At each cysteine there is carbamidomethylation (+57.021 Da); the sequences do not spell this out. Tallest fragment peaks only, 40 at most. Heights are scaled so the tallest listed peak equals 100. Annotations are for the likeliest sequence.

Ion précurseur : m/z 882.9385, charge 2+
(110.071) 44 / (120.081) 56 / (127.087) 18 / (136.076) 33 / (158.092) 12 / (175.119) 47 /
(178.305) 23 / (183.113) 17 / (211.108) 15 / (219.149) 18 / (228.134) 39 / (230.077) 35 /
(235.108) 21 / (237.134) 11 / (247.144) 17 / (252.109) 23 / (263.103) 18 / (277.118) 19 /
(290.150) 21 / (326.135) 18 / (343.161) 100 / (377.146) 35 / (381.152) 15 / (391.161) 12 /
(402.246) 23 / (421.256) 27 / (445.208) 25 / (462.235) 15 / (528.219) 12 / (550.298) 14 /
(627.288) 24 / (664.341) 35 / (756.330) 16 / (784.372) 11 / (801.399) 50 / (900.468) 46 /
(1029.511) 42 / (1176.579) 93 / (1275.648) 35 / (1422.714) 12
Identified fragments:
| m/z | ion |
|---|---|
| 175.119 | y1 +R |
| 421.256 | y3 +FV |
| 550.298 | y4 +E |
| 664.341 | y5 +N |
| 801.399 | y6 +H |
| 900.468 | y7 +V |
| 1029.511 | y8 +E |
| 1176.579 | y9 +F |
| 1275.648 | y10 +V |
| 1422.714 | y11 +F |
| 228.134 | b2 +LN |
| 343.161 | b3 +D |
| 158.092 | y1-NH3 |
| 784.372 | y6-NH3 |
| 211.108 | b2-NH3 |
| 326.135 | b3-NH3 |
| 219.149 | int(FV-CO) |
| 230.077 | int(ND) |
| 235.108 | int(DF-CO) |
| 237.134 | int(VH) |
| 247.144 | int(FV) |
| 252.109 | int(HN) |
| 263.103 | int(DF) |
| 277.118 | int(FE) |
| 377.146 | int(NDF) |
| 381.152 | int(HNE) |
| 391.161 | int(NEF) |
| 528.219 | int(HNEF) |
| 110.071 | imm H |
| 120.081 | imm F |
Candidates, best first:
* LNDFVFEVHNEFVR [confident]
Formula: C82H117N21O23; Calculated mass: 1763.8631 Da; Mass error: -0.4 ppm; Intensity explained: 81%; Observed mass: 1763.862 Da; Residues the ladder does not order: L1-N2, F12-V13

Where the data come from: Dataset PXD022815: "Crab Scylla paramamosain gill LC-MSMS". Organism(s): Scylla paramamosain. Enzymatic digestion was performed using trypsin. The instrument was Orbitrap Fusion Lumos, and the fragmentation method was HCD.